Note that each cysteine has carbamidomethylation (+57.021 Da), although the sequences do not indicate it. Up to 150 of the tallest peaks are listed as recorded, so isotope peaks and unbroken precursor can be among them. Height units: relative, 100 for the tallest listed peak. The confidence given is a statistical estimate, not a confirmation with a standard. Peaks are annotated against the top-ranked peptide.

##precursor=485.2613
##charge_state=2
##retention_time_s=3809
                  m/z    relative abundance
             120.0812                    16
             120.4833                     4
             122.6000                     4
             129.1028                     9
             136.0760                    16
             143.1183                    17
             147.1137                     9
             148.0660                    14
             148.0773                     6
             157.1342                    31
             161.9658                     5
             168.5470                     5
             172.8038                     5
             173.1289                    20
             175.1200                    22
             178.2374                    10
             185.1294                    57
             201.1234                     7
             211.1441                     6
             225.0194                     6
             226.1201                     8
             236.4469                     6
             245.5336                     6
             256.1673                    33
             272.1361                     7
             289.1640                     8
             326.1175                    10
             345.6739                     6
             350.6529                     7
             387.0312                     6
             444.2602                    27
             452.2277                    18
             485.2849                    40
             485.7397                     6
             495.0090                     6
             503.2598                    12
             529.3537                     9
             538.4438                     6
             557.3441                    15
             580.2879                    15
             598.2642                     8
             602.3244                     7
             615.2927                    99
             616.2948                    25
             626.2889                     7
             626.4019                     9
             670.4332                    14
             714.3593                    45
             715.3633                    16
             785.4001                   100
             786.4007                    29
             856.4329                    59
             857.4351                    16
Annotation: 175.1200 = y(1) +R, 289.1640 = y(2) +N, 452.2277 = y(3) +Y, 615.2927 = y(4) +Y, 714.3593 = y(5) +V, 785.4001 = y(6) +A, 856.4329 = y(7) +A, 185.1294 = b(2) +LA, 256.1673 = b(3) +A, 272.1361 = y(2)-NH3, 598.2642 = y(4)-NH3, 157.1342 = a(2), 136.0760 = imm(Y), 616.2948 = y(4)+i, 715.3633 = y(5)+i, 786.4007 = y(6)+i, 857.4351 = y(7)+i
ID: LAAVYYNR (0.99)
Formula: C45H68N12O12
Calculated monoisotopic mass: 968.5080 Da
Mass error: +0.1 ppm
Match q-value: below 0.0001
Source protein: Phenylalanine--tRNA ligase beta subunit (fars-3, Q19713)
Taxon: Caenorhabditis elegans
Precursor neutral mass: 968.508 Da
Stretches of unproven order: none

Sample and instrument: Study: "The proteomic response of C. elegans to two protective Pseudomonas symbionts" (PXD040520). Material from Caenorhabditis elegans was analysed. Experimental condition: material: whole body; genotype: wild type; treatment: Pseudomonas lurida MYb11; time: 12 h post L4 (young adult); medium: peptone-free medium plates. The digesting enzyme was trypsin. Acquisition: HCD on Orbitrap Fusion Lumos.